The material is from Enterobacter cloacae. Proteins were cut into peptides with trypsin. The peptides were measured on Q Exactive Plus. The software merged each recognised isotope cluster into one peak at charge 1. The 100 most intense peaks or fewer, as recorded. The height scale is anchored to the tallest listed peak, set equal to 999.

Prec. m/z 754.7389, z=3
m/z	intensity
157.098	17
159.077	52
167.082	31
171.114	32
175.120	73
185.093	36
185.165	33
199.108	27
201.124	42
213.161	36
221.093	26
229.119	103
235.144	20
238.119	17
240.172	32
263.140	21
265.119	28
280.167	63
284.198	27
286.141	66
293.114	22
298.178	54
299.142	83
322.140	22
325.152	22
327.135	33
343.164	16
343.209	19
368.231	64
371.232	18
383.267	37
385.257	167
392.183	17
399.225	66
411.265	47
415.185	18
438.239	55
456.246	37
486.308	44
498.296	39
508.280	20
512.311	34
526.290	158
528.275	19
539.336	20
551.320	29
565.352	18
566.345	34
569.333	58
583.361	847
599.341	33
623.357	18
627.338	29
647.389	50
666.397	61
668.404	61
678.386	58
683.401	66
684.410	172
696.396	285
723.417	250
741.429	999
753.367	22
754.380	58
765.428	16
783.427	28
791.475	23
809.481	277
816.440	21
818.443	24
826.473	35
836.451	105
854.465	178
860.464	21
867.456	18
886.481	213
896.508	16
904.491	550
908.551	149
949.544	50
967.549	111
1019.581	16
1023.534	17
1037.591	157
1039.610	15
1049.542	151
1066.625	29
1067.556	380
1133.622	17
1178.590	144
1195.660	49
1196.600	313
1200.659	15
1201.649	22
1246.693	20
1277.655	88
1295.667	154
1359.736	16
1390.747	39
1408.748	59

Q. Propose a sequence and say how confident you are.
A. ASPSLLDGIIVEYYGTPTPLR
Match confidence: 99%
Could also be: n/a

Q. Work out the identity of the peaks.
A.
* 157.098 = internal-SP-CO
* 159.077 = b2
* 167.082 = internal-SP-H2O
* 171.114 = internal-GI
* 175.120 = y1
* 185.093 = internal-SP
* 185.165 = internal-IV-CO
* 199.108 = internal-TP
* 201.124 = internal-SL
* 213.161 = internal-IV
* 221.093 = internal-YG
* 229.119 = internal-LD
* 235.144 = y4-NH3++
* 238.119 = b3-H2O
* 265.119 = internal-EY-CO
* 280.167 = internal-PSL-H2O
* 284.198 = internal-GII
* 286.141 = internal-LDG
* 293.114 = internal-EY
* 298.178 = internal-PSL
* 299.142 = internal-YY-CO
* 322.140 = internal-YGT
* 325.152 = b4-H2O
* 327.135 = internal-YY
* 343.164 = b4
* 368.231 = y3-NH3
* 383.267 = internal-GIIV
* 385.257 = y3
* 392.183 = internal-VEY
* 399.225 = internal-LLDG
* 411.265 = internal-PSLL
* 438.239 = b5-H2O
* 456.246 = b5
* 486.308 = y4
* 526.290 = internal-PSLLD
* 551.320 = b6-H2O
* 565.352 = y5-H2O
* 569.333 = b6
* 583.361 = y5
* 666.397 = y6-H2O
* 684.410 = y6
* 723.417 = y7-H2O
* 741.429 = y7
* 826.473 = a9
* 836.451 = b9-H2O
* 854.465 = b9
* 886.481 = y8-H2O
* 904.491 = y8
* 949.544 = b10-H2O
* 967.549 = b10
* 1049.542 = y9-H2O
* 1066.625 = b11
* 1067.556 = y9
* 1178.590 = y10-H2O
* 1195.660 = b12
* 1196.600 = y10
* 1277.655 = y11-H2O
* 1295.667 = y11
* 1390.747 = y12-H2O
* 1408.748 = y12

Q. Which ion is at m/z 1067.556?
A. Identity of m/z 1067.556: y9 - the last 9 residues (YYGTPTPLR), charge 1+.

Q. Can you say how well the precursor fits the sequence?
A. +0.2 ppm, based on a calculated m/z of 754.7387.